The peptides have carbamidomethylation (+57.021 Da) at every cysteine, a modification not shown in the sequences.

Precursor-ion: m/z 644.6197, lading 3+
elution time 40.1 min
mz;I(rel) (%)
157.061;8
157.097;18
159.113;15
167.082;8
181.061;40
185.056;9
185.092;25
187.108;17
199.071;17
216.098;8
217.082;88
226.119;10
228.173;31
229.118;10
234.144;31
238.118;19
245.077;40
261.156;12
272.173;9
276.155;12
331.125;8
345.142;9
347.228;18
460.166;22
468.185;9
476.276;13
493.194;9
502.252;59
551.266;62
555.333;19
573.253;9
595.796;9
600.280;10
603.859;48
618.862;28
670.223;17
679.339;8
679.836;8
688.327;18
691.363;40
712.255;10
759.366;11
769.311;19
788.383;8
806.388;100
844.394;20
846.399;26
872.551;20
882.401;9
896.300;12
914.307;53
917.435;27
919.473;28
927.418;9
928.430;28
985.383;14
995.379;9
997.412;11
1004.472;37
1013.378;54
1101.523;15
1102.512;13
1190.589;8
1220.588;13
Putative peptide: DESNEHSDVIDSQELSK
Probability correct: 0.99
Chemical formula: C77H122N22O36 | Calculated mass: 1930.8392 Da | Precursor mass error: -1.0 ppm | Backbone bonds with an ion: 10 of 16 | Source protein: Osteopontin (SPP1, P10451) | Residues: 252-268 | Order not shown by the fragments: D1-E2, S3-E5, S7-D8, S12-Q13, S16-K17
Annotation: y2 = 234.14, y3 = 347.23, y4 = 476.28, y6 = 691.36, y7 = 806.39, y8 = 919.47, y11 = 1220.59, y12++ = 679.34, y15++ = 844.39, b2 = 245.08, b6 = 712.26, b8 = 914.31, b9 = 1013.38, y7-H2O = 788.38, b8-H2O = 896.30, b9-H2O = 995.38, a2 = 217.08, a9 = 985.38, internal-ESN = 331.13, internal-SQE = 345.14, internal-ESNE = 460.17, internal-SNEH = 468.19, y12++ 13C = 679.84

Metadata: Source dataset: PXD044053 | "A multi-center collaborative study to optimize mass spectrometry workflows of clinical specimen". This sample is of Homo sapiens origin. Protease for the digest: trypsin. Fragmentation type: HCD.